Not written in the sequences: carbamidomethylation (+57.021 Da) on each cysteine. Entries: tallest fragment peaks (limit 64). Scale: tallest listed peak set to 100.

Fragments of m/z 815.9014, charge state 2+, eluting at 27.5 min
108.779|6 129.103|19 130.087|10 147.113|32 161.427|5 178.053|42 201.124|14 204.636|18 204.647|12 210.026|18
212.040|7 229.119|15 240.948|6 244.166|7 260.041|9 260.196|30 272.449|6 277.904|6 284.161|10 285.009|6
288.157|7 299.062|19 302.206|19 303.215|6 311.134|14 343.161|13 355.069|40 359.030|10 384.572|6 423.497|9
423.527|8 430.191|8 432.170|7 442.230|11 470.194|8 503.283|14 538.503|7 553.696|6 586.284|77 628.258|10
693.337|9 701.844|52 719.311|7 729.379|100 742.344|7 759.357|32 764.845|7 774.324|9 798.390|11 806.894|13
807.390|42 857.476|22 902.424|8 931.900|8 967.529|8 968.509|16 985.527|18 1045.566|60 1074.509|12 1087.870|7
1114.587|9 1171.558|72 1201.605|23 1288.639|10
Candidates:
- IDNSSEQKPENELK	firm
Modifications: none
Elemental formula: C67H111N19O28
Monoisotopic mass: 1629.7846 Da
Precursor error: +2.2 ppm
Bonds covered: 11 of 13
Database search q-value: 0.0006
Taxon: Homo sapiens
Precursor neutral mass: 1629.788 Da
Cleavage: one end was not made by the enzyme
Order not shown by the fragments: P9-E10, N11-E12
Matched peaks: y6+ (729.379) | y12++ (701.844) | prec-NH3++ (807.390) | y1+ (147.113) | y13++ (759.357) | y2+ (260.196) | y10+ (1201.605) | y7+ (857.476) | y1-H2O+ (129.103) | y8+ (985.527) | y8-NH3+ (968.509) | b2+ (229.119) | y4+ (503.283) | a2+ (201.124) | prec-H2O++ (806.894) | b3+ (343.161) | y1-NH3+ (130.087) | y11+ (1288.639) | b6-H2O+ (628.258) | y12-NH3++ (693.337) | b7+ (774.324) | y9+ (1114.587) | b4+ (430.191) | b8+ (902.424) | y8-H2O+ (967.529) | internal-SSEQ (432.170)

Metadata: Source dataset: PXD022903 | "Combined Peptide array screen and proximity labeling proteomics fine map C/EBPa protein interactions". The sample under study is from Homo sapiens. Experimental condition: strain: NB4; material: cells; extract: neutravidin pulldown of biotinylated proteins; method: BioID, label-free DDA, Q Exactive HF-X. The protease here was trypsin. The fragments were produced by HCD.